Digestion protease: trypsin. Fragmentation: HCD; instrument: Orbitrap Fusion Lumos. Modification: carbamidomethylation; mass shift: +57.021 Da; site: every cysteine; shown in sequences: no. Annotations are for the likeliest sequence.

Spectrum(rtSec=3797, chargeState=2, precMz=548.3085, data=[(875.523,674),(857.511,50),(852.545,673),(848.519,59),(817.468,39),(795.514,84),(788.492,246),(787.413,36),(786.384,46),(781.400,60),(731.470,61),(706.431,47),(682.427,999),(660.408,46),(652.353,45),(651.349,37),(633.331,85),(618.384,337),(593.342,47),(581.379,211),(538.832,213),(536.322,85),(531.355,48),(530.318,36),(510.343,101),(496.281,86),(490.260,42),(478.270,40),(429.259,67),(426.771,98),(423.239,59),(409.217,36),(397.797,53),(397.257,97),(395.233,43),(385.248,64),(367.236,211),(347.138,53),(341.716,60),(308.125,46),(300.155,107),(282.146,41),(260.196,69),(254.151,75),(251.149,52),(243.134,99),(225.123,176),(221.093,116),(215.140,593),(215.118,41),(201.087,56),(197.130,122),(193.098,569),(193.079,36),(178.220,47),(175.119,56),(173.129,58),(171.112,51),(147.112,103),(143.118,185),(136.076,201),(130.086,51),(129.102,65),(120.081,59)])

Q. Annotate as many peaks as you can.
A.
  875.523 y9
  193.098 a2
  618.384 y6
  788.492 y8
  136.076 Imm-Y
  221.093 b2
  147.112 y1
  260.196 y2
  429.259 y9-H2O(2+)
  129.102 y1-H2O
  385.248 int LGTL
  731.470 y7
  347.138 b4-H2O
  130.086 y1-NH3
  857.511 y9-H2O
  531.355 y5
  308.125 b3

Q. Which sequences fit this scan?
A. GYSGISLGTLK
Estimated confidence: high
Alternatives: none close
Looks chimeric with: ELGITALHIK (2+, m/z 547.83): b2 243.134, b3 300.155, y3 397.257, y4 510.343, y5 581.379, y6 682.427, y7 795.514